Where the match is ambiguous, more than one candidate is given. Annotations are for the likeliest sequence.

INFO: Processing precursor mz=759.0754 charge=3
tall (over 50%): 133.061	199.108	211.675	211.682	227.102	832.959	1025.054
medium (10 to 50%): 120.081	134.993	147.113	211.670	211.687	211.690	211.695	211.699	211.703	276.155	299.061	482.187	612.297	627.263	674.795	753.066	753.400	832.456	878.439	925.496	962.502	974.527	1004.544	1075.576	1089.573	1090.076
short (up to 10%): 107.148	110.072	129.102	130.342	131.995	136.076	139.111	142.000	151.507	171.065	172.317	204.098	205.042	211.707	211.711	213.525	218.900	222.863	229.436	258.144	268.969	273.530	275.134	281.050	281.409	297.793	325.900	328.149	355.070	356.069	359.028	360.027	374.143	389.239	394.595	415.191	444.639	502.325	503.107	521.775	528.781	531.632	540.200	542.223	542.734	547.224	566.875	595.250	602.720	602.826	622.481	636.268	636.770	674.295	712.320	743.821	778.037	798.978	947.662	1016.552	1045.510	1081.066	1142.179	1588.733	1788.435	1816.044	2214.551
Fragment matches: 1025.054 [y18^2+], 832.959 [y14^2+ M+1], 199.108 [a2], 227.102 [b2], 832.456 [y14^2+], 120.081 [F immonium], 753.400 [parent-NH3^3+], 612.297 [b6], 974.527 [y17^2+], 1075.576 [y9], 276.155 [y2], 147.113 [y1], 1004.544 [y8], 1089.573 [y19^2+], 482.187 [b5-NH3], 925.496 [b9], 753.066 [parent-H2O^3+], 878.439 [b16-H2O^2+], 129.102 [y1-H2O], 328.149 [b3], 1081.066 [y19-NH3^2+], 258.144 [y2-H2O], 502.325 [y4], 389.239 [y3]
Peptide: PETGNIISLFQAMNKELIEK
How sure: high, 99%
Chemical formula: C101H167N25O32S
Error: +5.0 ppm
Bond coverage: 11 of 19
Protein match: Desmoplakin (DSP, P15924)
Protein positions: 2342-2361
Taxon: Homo sapiens
Neutral mass: 2274.204 Da

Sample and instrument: Sampled organism(s): Homo sapiens. Sample conditions: strain: U2OS; material: cells; extract: SUMO-modified peptides enriched; method: Q Exactive HF, fractionated; fraction: fraction 5. Method used for fragmentation: HCD.